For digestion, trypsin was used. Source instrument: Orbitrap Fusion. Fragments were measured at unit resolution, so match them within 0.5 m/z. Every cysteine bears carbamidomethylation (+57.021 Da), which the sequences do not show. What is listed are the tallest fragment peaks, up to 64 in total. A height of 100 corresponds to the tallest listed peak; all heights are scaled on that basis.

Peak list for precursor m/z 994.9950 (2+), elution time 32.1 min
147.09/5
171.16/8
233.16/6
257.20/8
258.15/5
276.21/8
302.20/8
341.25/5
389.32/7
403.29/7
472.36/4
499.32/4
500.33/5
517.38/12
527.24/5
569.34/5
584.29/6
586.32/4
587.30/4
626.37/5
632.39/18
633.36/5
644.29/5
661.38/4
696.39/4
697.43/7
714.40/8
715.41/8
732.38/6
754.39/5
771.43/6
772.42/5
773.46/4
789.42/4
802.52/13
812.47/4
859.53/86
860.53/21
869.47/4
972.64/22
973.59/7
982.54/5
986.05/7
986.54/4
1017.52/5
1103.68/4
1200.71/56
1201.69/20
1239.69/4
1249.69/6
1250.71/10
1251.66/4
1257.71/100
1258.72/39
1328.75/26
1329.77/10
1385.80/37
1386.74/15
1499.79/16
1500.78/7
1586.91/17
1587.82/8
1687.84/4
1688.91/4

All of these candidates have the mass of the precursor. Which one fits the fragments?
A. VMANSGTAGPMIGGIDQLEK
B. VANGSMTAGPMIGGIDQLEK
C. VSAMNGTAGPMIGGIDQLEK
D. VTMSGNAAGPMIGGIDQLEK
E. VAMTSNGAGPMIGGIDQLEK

Answer: E
Matched b and y ion counts: 19 for A, 18 for B, 18 for C, 16 for D and 23 for E.

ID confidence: high, 99%
Explained peaks: y12 1257.71, y8 859.53, y11 1200.71, y12 M+1 1258.72, y14 1385.80, y13 1328.75, y9 972.64, y8 M+1 860.53, y11 M+1 1201.69, y5 632.39, y16 1586.91, y15 1499.79, y14 M+1 1386.74, y7 802.52, y4 517.38, y13 M+1 1329.77, b2 171.16, y16 M+1 1587.82, b8-H2O 714.40, y2 276.21, b3 302.20, y15 M+1 1500.78, b4 403.29, y9 M+1 973.59, y3 389.32, prec-H2O^2 986.05, b8 732.38, b9-H2O 771.43, b7-NH3 644.29, y4-NH3 500.33, b11 1017.52, y1 147.09, y4-H2O 499.32, b6-NH3 587.30, b9 789.42, b10-NH3 869.47, y17 1687.84, b6-H2O 586.32, b5-H2O 472.36, y10 1103.68, y17 M+1 1688.91, b7 661.38, y12-H2O 1239.69